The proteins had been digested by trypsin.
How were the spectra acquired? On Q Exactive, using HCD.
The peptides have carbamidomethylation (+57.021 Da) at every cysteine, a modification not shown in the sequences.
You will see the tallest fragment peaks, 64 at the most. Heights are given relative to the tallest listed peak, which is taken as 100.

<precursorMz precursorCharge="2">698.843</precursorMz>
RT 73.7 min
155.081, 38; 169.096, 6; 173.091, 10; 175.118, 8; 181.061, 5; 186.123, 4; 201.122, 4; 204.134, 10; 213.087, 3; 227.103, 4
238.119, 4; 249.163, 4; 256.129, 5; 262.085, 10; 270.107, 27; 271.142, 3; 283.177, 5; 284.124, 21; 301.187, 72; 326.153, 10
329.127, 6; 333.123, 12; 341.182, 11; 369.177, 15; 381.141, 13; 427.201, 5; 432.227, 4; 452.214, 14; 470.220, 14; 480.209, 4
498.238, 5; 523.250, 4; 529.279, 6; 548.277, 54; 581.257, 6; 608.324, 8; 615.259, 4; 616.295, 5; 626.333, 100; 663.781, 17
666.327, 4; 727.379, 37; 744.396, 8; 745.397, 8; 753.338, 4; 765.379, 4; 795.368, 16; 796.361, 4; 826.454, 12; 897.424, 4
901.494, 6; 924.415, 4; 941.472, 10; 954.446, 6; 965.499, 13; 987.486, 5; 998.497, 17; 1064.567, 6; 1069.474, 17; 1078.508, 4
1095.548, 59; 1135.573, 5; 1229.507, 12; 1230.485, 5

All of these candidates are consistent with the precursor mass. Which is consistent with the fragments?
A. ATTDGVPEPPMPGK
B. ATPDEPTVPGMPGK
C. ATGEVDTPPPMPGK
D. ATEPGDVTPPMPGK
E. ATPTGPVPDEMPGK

It is D, ATEPGDVTPPMPGK. Counting the matched b and y ions gives 6 for A, 4 for B, 6 for C, 12 for D and 4 for E.

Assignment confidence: high
Assignments:
| m/z | ion |
|---|---|
| 155.081 | b2-H2O+ |
| 173.091 | b2+ |
| 186.123 | y2-H2O+ |
| 201.122 | internal-VT |
| 204.134 | y2+ |
| 227.103 | internal-EP |
| 270.107 | internal-PGD |
| 283.177 | y3-H2O+ |
| 284.124 | b3-H2O+ |
| 301.187 | y3+ |
| 326.153 | internal-PPM |
| 369.177 | internal-PGDV |
| 427.201 | internal-TPPM |
| 432.227 | y4+ |
| 470.220 | internal-PGDVT |
| 529.279 | y5+ |
| 548.277 | y11++ |
| 626.333 | y6+ |
| 727.379 | y7+ |
| 753.338 | b8-H2O+ |
| 826.454 | y8+ |
| 941.472 | y9+ |
| 998.497 | y10+ |
| 1095.548 | y11+ |